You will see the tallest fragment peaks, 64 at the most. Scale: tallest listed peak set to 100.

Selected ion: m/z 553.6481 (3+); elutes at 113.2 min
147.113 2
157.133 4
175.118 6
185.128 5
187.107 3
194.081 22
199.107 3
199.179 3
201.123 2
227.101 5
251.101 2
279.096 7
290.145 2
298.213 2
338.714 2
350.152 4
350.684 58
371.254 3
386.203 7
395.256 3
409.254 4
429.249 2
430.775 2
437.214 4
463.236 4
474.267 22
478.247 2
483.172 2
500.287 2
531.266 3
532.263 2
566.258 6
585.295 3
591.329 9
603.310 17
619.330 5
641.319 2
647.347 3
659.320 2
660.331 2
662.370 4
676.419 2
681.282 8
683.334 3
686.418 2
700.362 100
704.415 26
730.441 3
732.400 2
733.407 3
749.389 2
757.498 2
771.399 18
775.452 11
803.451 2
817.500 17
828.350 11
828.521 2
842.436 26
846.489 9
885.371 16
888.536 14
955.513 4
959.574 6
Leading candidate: IKFMAIIAAPEGLER
Confidence: 99%
Modifications: none
Monoisotopic mass: 1657.9225 Da
Error: -0.0 ppm
Share of listed intensity explained: 70%
Cleavages seen: 8 of 14
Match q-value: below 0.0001
Order not shown by the fragments: I1-A5, G12-E14
What each peak is: 175.118 -> y(1) | 474.267 -> y(4) | 603.310 -> y(5) | 700.362 -> y(6) | 350.684 -> y(6)²⁺ | 771.399 -> y(7) | 386.203 -> y(7)²⁺ | 842.436 -> y(8) | 955.513 -> y(9) | 591.329 -> b(5) | 704.415 -> b(6) | 817.500 -> b(7) | 409.254 -> b(7)²⁺ | 888.536 -> b(8) | 959.574 -> b(9) | 585.295 -> y(5)-H2O | 683.334 -> y(6)-NH3 | 676.419 -> a(6) | 157.133 -> int. AI-CO | 185.128 -> int. AI | 199.107 -> int. PE-CO | 227.101 -> int. PE | 298.213 -> int. AII | 350.152 -> int. FMA | 429.249 -> int. MAII | 463.236 -> int. FMAI | 478.247 -> int. KFMA

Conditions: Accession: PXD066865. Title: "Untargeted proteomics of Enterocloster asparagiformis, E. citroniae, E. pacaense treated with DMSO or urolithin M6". Experimental condition: material: cell lysate; treatment: vehicle (DMSO); time: 4 h. The protein sample was treated with trypsin for digestion. The spectra were recorded on Orbitrap Fusion.